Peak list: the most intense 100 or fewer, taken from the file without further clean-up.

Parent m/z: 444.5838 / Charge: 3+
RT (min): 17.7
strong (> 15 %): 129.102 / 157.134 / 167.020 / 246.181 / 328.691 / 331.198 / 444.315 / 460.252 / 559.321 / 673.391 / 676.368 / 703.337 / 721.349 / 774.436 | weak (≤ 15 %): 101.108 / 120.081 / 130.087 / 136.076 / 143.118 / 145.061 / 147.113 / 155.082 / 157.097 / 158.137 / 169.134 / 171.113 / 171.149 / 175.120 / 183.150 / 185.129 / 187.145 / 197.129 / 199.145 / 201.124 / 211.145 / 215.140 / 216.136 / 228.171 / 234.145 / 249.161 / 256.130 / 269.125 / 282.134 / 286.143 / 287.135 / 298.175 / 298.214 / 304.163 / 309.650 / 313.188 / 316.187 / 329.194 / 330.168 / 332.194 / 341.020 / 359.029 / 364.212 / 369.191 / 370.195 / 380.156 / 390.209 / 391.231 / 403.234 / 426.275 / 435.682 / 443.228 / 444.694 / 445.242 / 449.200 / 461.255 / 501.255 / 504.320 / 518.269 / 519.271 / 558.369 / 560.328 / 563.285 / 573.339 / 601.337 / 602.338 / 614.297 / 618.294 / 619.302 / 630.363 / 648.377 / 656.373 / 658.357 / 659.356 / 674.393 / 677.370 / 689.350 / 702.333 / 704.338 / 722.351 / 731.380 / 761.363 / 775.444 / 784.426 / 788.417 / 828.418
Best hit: KVYIN[+0.9840]GPVGVER (confident)
Theoretical neutral mass: 1330.7245 Da
Protein match: Small ribosomal subunit protein eS19 (rps19e, Q6M0W2)
Location: 60-71
Measured neutral mass: 1330.730 Da
Order not shown by the fragments: K1-V2, N5-G6
Annotation: 101.108 [a1] | 136.076 [Imm-Y] | 175.120 [y1] | 211.145 [b2-NH3] | 228.171 [b2] | 286.143 [IN[+0.9840]G internal] | 287.135 [y2-NH3] | 304.163 [y2] | 328.691 [y6 2+] | 329.194 [y6 2+ iso1] | 391.231 [b3] | 403.234 [y3] | 460.252 [y4] | 461.255 [y4 iso1] | 504.320 [b4] | 559.321 [y5] | 560.328 [y5 iso1] | 601.337 [b5-H2O] | 602.338 [b5-H2O iso1] | 648.377 [a6] | 656.373 [y6] | 658.357 [b6-H2O] | 659.356 [b6-H2O iso1] | 676.368 [b6] | 677.370 [b6 iso1] | 828.418 [y8]

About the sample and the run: The study covers Nitratidesulfovibrio vulgaris str. Hildenborough and Methanococcus maripaludis S2. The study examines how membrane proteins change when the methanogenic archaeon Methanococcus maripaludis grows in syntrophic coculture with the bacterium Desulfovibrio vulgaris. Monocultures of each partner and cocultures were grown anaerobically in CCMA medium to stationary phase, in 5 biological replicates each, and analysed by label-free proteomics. Experimental condition: treatment: monoculture; material: whole cells; medium: CCMA medium, anaerobic, 37 °C; time: stationary phase. The peptides result from digestion with trypsin. Fragment spectra were generated by HCD and measured on Orbitrap Exploris 480.